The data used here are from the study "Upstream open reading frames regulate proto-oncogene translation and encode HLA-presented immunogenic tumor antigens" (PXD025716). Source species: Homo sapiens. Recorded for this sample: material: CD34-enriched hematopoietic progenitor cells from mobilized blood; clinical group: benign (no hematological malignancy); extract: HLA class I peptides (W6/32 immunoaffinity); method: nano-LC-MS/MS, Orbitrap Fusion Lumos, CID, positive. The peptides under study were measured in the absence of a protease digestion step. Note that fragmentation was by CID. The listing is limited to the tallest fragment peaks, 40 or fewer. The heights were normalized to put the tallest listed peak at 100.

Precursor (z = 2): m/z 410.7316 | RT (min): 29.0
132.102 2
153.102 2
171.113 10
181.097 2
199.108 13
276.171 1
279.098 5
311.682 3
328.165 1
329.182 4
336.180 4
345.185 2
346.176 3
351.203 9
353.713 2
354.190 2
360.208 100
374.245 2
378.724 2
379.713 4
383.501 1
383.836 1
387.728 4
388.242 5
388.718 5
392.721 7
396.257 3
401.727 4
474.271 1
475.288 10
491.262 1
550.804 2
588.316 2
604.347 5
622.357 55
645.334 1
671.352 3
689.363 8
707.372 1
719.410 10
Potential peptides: {"TPFKGGTL": "99%"}
Chemical formula: C38H61N9O11 | Monoisotopic mass: 819.4491 Da | Error: -0.5 ppm | Matched intensity: 83% | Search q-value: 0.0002 | Source protein: Lamina-associated polypeptide 2, isoform alpha (TMPO, P42166) | Observed mass: 819.449 Da | Stretches of unproven order: none
Matched peaks: y7(2+) at 360.208, y6 at 622.357, b2 at 199.108, y5 at 475.288, y7 at 719.410, a2 at 171.113, y7-H2O(2+) at 351.203, b7 at 689.363, y6-H2O at 604.347, b7-H2O(2+) at 336.180, y4-H2O at 329.182, parent-H2O(2+) at 401.727, b7-H2O at 671.352, y6(2+) at 311.682, b3 at 346.176, y1 at 132.102, b7(2+) at 345.185, b2-H2O at 181.097, b6 at 588.316, b4 at 474.271, b3-H2O at 328.165, internal FK at 276.171